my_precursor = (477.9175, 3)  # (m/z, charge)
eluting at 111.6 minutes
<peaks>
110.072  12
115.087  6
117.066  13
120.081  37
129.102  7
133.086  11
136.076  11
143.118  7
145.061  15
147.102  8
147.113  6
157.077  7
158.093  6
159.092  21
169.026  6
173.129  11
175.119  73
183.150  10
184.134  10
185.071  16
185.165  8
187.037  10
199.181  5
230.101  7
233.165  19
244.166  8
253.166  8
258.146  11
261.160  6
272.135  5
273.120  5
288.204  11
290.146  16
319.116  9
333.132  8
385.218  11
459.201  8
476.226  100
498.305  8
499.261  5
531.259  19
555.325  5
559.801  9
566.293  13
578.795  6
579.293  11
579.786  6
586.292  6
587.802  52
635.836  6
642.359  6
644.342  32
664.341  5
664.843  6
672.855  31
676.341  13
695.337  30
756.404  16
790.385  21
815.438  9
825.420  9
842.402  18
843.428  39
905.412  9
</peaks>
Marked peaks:
mz,ion
175.119,y1 +R
290.146,y2 +D
476.226,y3 +W
676.341,y5 +SL
790.385,y6 +N
905.412,y7 +N(deam)
531.259,y8^2 +R
587.802,y9^2 +I
644.342,y10^2 +I
672.855,y11^2 +G
145.061,b2 +SG
258.146,b3 +I
642.359,b6 +IRN(deam)
756.404,b7 +N
843.428,b8 +S
158.093,y1-NH3
272.135,y2-H2O
273.120,y2-NH3
459.201,y3-NH3
230.101,y3-NH3^2
578.795,y9-H2O^2
579.293,y9-NH3^2
635.836,y10-NH3^2
664.341,y11-NH3^2
825.420,b8-H2O
117.066,a2
815.438,a8
385.218,internal-IRN(deam)
498.305,internal-IIRN(deam)
499.261,internal-IRN(deam)N
159.092,immonium W
664.843,y11-NH3^2 isotope
Possible identities:
- SGIIRN(deam)NSLWDR | probable, 95%
PTMs: deamidation on N6
Formula: C61H98N20O20
Monoisotopic mass: 1430.7266 Da
Mass error: +2.8 ppm
Intensity explained: 63%
Organism: Homo sapiens
Measured neutral mass: 1430.731 Da
Order taken from the database: none

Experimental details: Sample source (organism): Homo sapiens. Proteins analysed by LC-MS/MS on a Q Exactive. The sample: method: Q Exactive, LC-MS/MS. Protein cleavage by trypsin. MS2 fragmentation method: HCD.